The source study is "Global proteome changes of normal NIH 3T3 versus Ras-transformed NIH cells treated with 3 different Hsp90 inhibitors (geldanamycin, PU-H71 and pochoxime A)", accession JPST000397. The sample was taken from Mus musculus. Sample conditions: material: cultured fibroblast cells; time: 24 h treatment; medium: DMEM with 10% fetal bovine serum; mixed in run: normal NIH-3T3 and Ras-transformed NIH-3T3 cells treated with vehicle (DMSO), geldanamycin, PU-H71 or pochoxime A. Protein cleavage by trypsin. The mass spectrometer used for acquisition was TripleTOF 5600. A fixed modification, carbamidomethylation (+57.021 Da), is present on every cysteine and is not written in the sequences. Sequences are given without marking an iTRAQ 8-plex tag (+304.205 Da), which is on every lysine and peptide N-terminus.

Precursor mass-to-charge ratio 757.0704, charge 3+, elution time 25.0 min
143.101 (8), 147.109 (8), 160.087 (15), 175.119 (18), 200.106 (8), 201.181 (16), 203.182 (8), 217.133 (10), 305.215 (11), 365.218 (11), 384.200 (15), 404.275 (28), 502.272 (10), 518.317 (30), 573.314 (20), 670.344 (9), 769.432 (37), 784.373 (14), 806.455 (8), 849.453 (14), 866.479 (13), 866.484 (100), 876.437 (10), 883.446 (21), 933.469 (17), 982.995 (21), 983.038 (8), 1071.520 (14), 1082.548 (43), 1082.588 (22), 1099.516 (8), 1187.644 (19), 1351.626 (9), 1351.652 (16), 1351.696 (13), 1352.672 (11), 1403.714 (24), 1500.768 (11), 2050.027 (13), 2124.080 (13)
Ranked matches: {"VNPFRPGDSEPPVAAGAQR": "confident"}
Mods: only the fixed ones
Mass error: -1.1 ppm
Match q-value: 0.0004
From protein: Zyxin (Zyx, Q62523)
Position in protein: 36-54
Precursor neutral mass: 2268.189 Da
Residues the ladder does not order: P3-R5, P6-D8, S9-E10, P12-V13, A15-Q18
Identified fragments:
ion	m/z
y9	866.48
y11	1082.55
y8	769.43
b2	518.32
b1	404.28
b10	1403.71
y6	573.31
b8	1187.64
y1	175.12
y18²⁺	933.47
y14	1351.65
y9-NH3	849.45
b11	1500.77
internal-PPVA	365.22
y17²⁺	876.44
y5	502.27